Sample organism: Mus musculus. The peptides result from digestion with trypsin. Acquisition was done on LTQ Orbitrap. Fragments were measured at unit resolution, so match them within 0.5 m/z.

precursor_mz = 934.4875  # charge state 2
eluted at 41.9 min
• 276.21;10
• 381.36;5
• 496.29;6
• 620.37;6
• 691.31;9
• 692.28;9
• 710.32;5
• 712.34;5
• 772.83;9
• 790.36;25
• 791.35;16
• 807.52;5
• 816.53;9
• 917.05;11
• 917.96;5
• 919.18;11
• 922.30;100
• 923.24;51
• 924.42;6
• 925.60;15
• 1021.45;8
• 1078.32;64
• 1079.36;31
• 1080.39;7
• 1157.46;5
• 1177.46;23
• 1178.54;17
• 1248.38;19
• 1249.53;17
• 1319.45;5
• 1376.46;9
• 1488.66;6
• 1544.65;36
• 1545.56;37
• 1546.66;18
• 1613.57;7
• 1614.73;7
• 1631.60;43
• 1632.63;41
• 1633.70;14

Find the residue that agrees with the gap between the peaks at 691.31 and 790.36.
It works out to 99.05, which fits valine (V) (residue mass 99.07).

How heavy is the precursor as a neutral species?
1866.960 Da = 2 × (m/z − 1.00728).

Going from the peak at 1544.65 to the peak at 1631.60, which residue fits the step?
The difference is 86.95, which corresponds to serine (S), residue mass 87.03.

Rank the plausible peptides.
HVSPAGAAVGVPLSEDEAR(+6), probability 0.99

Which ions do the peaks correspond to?
922.30 is y8, 1078.32 is y10, 923.24 is y8 M+1, 1631.60 is y17, 1632.63 is y17 M+1, 1545.56 is y16 M+1, 1544.65 is y16, 1079.36 is y10 M+1, 790.36 is b9, 1177.46 is y11, 1248.38 is y12, 1178.54 is y11 M+1, 1249.53 is y12 M+1, 791.35 is b9 M+1, 925.60 is prec-H2O^2, 816.53 is y17^2, 1376.46 is y14, 691.31 is b8, 772.83 is y16^2, 1021.45 is y9, 1613.57 is y17-H2O, 620.37 is b7, 496.29 is y4, 381.36 is y3, 712.34 is y6, 1319.45 is y13

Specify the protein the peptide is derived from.
Bifunctional purine biosynthesis protein ATIC (Atic, Q9CWJ9), residues 267 to 285.

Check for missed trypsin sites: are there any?
There are none.

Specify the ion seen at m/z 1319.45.
m/z 1319.45 is assigned as y13, that is, the last 13 residues (AAVGVPLSEDEAR), charge 1+.